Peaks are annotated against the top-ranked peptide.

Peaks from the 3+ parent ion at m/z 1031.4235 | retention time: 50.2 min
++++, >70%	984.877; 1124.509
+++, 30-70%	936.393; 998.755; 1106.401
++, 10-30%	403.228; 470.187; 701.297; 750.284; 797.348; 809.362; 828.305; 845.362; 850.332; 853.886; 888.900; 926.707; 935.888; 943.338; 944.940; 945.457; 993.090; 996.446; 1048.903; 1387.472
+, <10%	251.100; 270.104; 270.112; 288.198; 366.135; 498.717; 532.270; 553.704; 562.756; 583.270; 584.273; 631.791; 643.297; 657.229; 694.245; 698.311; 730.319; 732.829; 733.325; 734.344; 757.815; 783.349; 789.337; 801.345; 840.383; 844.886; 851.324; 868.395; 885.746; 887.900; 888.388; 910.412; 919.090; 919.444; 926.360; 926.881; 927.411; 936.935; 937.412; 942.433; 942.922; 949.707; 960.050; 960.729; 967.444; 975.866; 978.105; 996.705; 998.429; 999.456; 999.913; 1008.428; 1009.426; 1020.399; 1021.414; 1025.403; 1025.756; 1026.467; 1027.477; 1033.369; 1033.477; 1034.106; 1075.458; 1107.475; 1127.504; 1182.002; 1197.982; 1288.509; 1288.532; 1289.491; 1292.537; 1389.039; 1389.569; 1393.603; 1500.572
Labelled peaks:
288.198 y2+ +IR
403.228 y3+ +D
532.270 y4+ +E
828.305 y6+ +S[Phospho]E
943.338 y7+ +D
1106.401 y8+ +Y
553.704 y8++
750.284 y11++ +LS[Phospho]L
850.332 y13++ +AE
984.877 y16++ +PGD
1020.399 y17++ +A
1048.903 y18++ +G
1389.039 y24++
960.050 y25+++ +T
868.395 b8+
996.446 b9+ +Q
1124.509 b11+ +GA
562.756 b11++
1393.603 b14+ +PGD
732.829 b15++ +A
797.348 b16++ +E
853.886 b17++ +L
1075.458 b20++ +S[Phospho]LY
643.297 y5-H2O+
845.362 y7-H3PO4+
1008.428 y8-H3PO4+
1288.509 y10-H3PO4+
701.297 y11-H3PO4++
801.345 y13-H3PO4++
935.888 y16-H3PO4++
975.866 y16-H2O++
999.913 y18-H3PO4++
1107.475 b11-NH3+
844.886 b17-H2O++
888.388 b18-H3PO4++
944.940 b19-H3PO4++
1026.467 b20-H3PO4++
998.755 p-H3PO4+++
1025.403 p-H2O+++
1025.756 p-NH3+++
470.187 internal PGDAE
583.270 internal PGDAEL
733.325 b15++ 13C
936.393 y16-H3PO4++ 13C
1009.426 y8-H3PO4+ 13C
ID: DVTPGHNFQGAPGDAELS[Phospho]LYDS[Phospho]EEDIR
Match probability: 99%
Mods: phosphorylation on S18 and phosphorylation on S22; Chemical formula: C125H188N34O54P2; Precursor error: +0.0 ppm; Intensity explained: 69%; Cleavages seen: 16 of 26; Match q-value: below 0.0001; Protein: Solute carrier family 26 member 9 (SLC26A9, Q7LBE3); Taxon: Homo sapiens; Observed mass: 3091.249 Da; Order not shown by the fragments: D1-V2, P4-F8, P12-D14, S18-L19, S22-E23, I26-R27

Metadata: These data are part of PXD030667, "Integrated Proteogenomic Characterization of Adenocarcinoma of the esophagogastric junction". The sample was obtained from Homo sapiens. Digestion protease: trypsin. Mass spectrometer used: autoflex.